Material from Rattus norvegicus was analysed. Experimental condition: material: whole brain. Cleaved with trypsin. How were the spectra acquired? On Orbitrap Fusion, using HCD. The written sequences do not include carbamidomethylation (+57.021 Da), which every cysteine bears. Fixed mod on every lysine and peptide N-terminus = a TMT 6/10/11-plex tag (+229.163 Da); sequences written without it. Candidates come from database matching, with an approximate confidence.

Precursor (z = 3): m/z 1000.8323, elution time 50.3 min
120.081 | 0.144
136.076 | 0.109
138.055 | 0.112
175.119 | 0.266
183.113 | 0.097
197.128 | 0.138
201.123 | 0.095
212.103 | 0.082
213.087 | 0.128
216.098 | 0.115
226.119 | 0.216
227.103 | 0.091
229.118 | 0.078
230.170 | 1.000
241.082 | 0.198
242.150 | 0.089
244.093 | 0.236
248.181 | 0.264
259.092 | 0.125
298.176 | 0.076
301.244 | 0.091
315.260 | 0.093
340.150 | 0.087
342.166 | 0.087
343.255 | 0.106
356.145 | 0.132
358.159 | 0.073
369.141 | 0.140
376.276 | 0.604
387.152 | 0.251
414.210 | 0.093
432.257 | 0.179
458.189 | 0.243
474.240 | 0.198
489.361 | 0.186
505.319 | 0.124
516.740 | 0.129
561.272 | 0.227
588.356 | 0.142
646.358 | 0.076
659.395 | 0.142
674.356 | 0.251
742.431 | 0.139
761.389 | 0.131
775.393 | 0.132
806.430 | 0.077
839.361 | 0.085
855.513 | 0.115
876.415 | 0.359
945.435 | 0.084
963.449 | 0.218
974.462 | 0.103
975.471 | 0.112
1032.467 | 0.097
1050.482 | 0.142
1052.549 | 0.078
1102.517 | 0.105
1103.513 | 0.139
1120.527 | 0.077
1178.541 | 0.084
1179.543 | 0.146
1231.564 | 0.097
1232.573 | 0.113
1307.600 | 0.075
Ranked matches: {"EDSLSDSSQQLQVEELLM[Oxidation]AM[Oxidation]EK": "probable"}
Molecular formula: C119[13C]8H212N28[15N]2O48S2
Calculated monoisotopic mass: 2999.4721 Da
Share of listed intensity explained: 41%
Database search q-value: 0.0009
Protein match: ELKS/Rab6-interacting/CAST family member 1 (Erc1, Q811U3)
Protein positions: 794-815
Neutral mass: 2999.475 Da
Residues whose order the peaks leave open: E1-D2, Q10-M20
Explained peaks: 230.170 = tag ion, 340.150 = internal VEE-H2O, 358.159 = internal VEE, 376.276 = y1, 474.240 = b2, 505.319 = y2, 561.272 = b3, 588.356 = y3-CH4SO, 646.358 = a4, 659.395 = y4-CH4SO, 674.356 = b4, 761.389 = b5, 806.430 = y5-CH4SO, 876.415 = b6, 945.435 = b7-H2O, 963.449 = b7, 1032.467 = b8-H2O, 1050.482 = b8, 1178.541 = b9